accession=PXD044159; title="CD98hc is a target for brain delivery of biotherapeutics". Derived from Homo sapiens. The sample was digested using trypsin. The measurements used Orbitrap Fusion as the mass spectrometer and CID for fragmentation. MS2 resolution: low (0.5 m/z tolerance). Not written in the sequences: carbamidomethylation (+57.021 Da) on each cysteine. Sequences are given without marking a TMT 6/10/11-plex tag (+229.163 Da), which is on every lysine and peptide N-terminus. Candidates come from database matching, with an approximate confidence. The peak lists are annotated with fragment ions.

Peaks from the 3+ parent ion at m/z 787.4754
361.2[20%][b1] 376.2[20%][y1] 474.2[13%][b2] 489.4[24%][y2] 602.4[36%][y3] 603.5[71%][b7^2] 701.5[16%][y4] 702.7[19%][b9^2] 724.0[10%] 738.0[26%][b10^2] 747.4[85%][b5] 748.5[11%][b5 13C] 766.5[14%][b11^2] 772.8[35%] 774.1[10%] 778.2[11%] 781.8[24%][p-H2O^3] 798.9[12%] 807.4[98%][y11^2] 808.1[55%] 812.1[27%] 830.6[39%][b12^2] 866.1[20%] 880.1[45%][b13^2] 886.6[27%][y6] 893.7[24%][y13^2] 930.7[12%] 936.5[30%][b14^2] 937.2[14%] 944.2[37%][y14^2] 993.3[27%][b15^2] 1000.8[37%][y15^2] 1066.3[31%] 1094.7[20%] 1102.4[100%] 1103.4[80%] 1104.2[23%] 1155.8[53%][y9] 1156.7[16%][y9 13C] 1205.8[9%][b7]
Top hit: MITGDTKPTAGQVILK
Certainty: 99%
PTMs: only the fixed ones; Calculated mass: 2359.4117 Da; Mass error: -3.1 ppm; Share of listed intensity explained: 64%; Backbone bonds with an ion: 12 of 15; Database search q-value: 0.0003; Source protein: ATP-binding cassette sub-family A member 9 (ABCA9, Q8IUA7); Protein positions: 1338-1353; Protein's organism: Homo sapiens; Order not fixed by the main ion series: G4-D5, T6-K7, P8-T9